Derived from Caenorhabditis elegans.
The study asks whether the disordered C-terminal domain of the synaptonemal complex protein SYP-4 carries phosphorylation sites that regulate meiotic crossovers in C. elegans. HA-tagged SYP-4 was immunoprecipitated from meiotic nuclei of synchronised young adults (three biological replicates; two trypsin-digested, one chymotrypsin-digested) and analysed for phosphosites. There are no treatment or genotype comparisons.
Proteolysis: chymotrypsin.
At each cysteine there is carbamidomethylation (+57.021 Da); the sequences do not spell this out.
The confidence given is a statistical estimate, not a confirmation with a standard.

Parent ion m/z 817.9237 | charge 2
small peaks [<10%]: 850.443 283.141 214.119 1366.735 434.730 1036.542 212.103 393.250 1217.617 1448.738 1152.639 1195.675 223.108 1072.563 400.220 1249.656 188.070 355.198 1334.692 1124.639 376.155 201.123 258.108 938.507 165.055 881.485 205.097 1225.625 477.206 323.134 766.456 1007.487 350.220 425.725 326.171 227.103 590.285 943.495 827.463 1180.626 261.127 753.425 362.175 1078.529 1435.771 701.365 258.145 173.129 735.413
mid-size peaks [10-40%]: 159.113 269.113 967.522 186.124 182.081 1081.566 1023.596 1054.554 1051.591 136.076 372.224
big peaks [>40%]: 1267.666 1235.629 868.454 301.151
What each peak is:
182.08  y(1)+ +Y
269.11  y(2)+ +S
1235.63  y(11)+
1334.69  y(12)+ +V
1448.74  y(13)+ +N
301.15  b(3)+ +SVN
400.22  b(4)+ +V
766.46  b(7)+ +PLR
881.49  b(8)+ +D
938.51  b(9)+ +G
1051.59  b(10)+ +I
1152.64  b(11)+ +T
1267.67  b(12)+ +D
1366.74  b(13)+ +V
1007.49  y(9)-H2O+
1217.62  y(11)-H2O+
283.14  b(3)-H2O+
1249.66  b(12)-H2O+
159.11  a(2)+
372.22  a(4)+
1023.60  a(10)+
1124.64  a(11)+
186.12  int(VN-CO)
214.12  int(VN)
136.08  imm Y
Putative IDs: {"SVNVPLRDGITDVSY": "99%"}
Elemental formula: C71H115N19O25 | Theoretical neutral mass: 1633.8312 Da | Explained intensity: 62% | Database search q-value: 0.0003 | Source protein: Histone deacetylase 1 (hda-1, O17695) | Residues: 227-241 | Precursor neutral mass: 1633.833 Da